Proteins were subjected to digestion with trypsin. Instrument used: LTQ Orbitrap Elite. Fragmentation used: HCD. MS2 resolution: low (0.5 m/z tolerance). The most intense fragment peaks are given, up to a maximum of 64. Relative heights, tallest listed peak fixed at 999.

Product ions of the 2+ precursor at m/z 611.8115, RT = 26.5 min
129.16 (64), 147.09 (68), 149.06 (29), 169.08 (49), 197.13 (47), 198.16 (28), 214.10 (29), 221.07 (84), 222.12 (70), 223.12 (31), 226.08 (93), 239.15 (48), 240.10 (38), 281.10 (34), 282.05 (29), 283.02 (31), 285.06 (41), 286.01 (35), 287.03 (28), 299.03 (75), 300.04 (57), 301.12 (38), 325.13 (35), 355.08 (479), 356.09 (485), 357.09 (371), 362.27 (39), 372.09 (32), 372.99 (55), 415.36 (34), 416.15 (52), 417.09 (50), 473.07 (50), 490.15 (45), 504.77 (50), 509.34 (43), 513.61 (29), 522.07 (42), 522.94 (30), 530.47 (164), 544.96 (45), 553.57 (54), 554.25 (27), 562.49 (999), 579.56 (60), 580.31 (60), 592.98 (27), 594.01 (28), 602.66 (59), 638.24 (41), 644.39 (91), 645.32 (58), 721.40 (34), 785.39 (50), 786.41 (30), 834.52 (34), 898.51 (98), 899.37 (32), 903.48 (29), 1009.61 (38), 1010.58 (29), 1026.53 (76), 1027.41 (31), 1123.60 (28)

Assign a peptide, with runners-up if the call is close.
VPQLM(ox)EFSQK, probability 99%

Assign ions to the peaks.
y1: 147.09
y3: 362.27
y4: 509.34
y5: 638.24
y6: 785.39
y7: 898.51
y8: 1026.53
y9: 1123.60
y9++: 562.49
b2: 197.13
b3: 325.13
y1-H2O: 129.16
a2: 169.08
y6 isotope: 786.41
y7 isotope: 899.37
y8 isotope: 1027.41

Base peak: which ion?
m/z 562.49: y9++, the last 9 residues (PQLMEFSQK), charge 2+.

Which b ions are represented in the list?
b2 and b3.

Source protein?
Riboflavin biosynthesis protein RibBA (ribBA, B8I3K8, Ruminiclostridium cellulolyticum), residues 174 to 183.